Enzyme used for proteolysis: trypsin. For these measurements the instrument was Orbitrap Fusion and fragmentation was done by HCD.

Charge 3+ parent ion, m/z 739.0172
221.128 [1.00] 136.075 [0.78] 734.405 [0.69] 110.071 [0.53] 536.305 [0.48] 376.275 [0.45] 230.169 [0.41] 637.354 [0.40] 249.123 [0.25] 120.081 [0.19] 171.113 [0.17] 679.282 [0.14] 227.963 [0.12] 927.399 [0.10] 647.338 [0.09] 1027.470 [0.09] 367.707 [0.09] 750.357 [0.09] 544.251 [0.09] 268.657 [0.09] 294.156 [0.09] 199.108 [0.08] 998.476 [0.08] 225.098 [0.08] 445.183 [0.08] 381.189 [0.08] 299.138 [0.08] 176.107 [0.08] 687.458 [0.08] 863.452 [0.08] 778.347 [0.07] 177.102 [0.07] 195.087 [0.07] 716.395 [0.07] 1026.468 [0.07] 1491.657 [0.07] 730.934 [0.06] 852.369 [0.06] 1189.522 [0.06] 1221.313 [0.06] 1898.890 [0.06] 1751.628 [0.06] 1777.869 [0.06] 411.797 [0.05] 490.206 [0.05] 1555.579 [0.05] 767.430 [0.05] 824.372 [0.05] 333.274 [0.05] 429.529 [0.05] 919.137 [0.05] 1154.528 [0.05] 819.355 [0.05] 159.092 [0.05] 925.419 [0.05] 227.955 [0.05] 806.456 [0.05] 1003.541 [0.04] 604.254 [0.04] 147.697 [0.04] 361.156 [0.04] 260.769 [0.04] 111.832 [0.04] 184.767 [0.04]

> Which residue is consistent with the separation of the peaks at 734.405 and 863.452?
Gap of 129.047 observed, consistent with residue mass 129.043 for glutamate (E).

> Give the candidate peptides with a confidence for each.
TFSFYSHGVYYEPTC[Carbamidomethyl]K[TMT6plex]
ID confidence: near certain

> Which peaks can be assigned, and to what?
* 110.071 = imm. H
* 120.081 = imm. F
* 136.075 = imm. Y
* 171.113 = int PT-28
* 195.087 = int HG
* 199.108 = int PT
* 221.128 = a2
* 225.098 = int SH
* 230.169 = intact tag
* 249.123 = b2
* 268.657 = y2^2
* 294.156 = int HGV
* 367.707 = y4^2
* 376.275 = y1
* 381.189 = int SHGV
* 445.183 = int YSHG
* 536.305 = y2
* 637.354 = y3
* 716.395 = y4-18
* 734.405 = y4
* 852.369 = b7-18
* 863.452 = y5
* 927.399 = b8
* 998.476 = a9
* 1026.468 = b9
* 1189.522 = b10

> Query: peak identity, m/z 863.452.
The ion at m/z 863.452 is y5, corresponding to the last 5 residues (EPTCK), charge 1+.

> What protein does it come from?
26-29kD-proteinase (CtsK1, Q9V3U6), residues 474 to 489.

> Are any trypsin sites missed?
None present.

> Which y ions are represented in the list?
y1, y2, y3, y4 and y5.